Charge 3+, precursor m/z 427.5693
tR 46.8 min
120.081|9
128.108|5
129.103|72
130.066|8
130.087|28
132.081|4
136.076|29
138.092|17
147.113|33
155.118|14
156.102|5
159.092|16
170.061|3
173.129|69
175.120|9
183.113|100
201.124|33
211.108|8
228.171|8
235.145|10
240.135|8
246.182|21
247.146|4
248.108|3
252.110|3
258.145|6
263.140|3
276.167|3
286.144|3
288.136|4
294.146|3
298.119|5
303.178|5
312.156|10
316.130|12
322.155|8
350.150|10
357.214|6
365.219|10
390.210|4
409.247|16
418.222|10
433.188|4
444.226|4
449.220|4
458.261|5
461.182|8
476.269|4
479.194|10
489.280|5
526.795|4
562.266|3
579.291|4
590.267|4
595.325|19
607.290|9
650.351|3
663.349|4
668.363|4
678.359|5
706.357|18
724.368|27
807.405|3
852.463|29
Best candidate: EVTVKEWYVK [99%]
Modified residues: none
Elemental formula: C61H93N13O17
Calculated monoisotopic mass: 1279.6812 Da
Mass error: +3.8 ppm
Share of listed intensity explained: 53%
Source protein: Lipoamide acyltransferase component of branched-chain alpha-keto acid dehydrogenase complex, mitochondrial (DBT, P11182)
Residues: 78-87
Taxon: Homo sapiens
Measured neutral mass: 1279.686 Da
Peak assignments: 129.103 -> y(1)-18, 130.087 -> y(1)-17, 136.076 -> imm. Y, 147.113 -> y(1), 159.092 -> imm. W, 201.124 -> a(2), 211.108 -> b(2)-18, 228.171 -> y(2)-18, 246.182 -> y(2), 312.156 -> b(3)-18, 357.214 -> internal VKE, 409.247 -> y(3), 418.222 -> y(6)-17^2+, 444.226 -> internal KEW, 449.220 -> internal WYV, 458.261 -> internal TVKE, 461.182 -> internal EWY-18, 476.269 -> y(7)^2+, 479.194 -> internal EWY, 526.795 -> y(8)^2+, 595.325 -> y(4), 607.290 -> internal KEWY, 668.363 -> b(6)-18, 706.357 -> y(5)-18, 724.368 -> y(5), 852.463 -> y(6)

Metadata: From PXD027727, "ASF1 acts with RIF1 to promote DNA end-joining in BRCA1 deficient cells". Organism: Homo sapiens. Conditions of this sample: strain: HEK293T; material: cells; genotype: SFB tag knock-in at endogenous RIF1 N-terminus; treatment: bait: SFB-RIF1; extract: soluble fraction, tandem affinity purification. Proteins were digested with trypsin. Instrument: Q Exactive HF; fragmentation: HCD.